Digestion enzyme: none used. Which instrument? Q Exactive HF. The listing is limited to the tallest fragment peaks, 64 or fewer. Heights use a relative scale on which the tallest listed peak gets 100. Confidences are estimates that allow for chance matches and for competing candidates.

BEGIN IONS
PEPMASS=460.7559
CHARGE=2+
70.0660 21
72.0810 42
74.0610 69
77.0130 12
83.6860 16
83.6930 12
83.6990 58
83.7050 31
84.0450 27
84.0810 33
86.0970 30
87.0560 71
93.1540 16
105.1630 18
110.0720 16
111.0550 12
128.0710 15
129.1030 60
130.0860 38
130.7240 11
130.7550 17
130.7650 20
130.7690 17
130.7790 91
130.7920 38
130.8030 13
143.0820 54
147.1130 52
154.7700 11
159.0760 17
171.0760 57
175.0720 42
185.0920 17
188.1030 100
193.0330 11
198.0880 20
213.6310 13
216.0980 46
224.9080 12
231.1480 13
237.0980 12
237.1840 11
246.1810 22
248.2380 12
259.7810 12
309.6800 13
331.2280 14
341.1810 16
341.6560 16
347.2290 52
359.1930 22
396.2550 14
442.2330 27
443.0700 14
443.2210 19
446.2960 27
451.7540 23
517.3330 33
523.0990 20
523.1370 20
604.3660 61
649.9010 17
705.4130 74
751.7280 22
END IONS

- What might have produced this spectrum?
  NTTSAVTVK
Confidence: 99%

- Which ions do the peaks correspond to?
  147.1130,y1
246.1810,y2
347.2290,y3
446.2960,y4
517.3330,y5
604.3660,y6
705.4130,y7
216.0980,b2
129.1030,y1-H2O
130.0860,y1-NH3
198.0880,b2-H2O
87.0560,a1
188.1030,a2
451.7540,prec-H2O++
359.1930,TSAV internal
72.0810,imm V
74.0610,imm T
84.0810,imm K-NH3

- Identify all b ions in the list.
  b2.

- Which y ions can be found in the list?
  y1, y2, y3, y4, y5, y6 and y7.

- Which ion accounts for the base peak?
  The peak at m/z 188.1030 comes from a2, that is, the first 2 residues (NT), charge 1+, minus CO.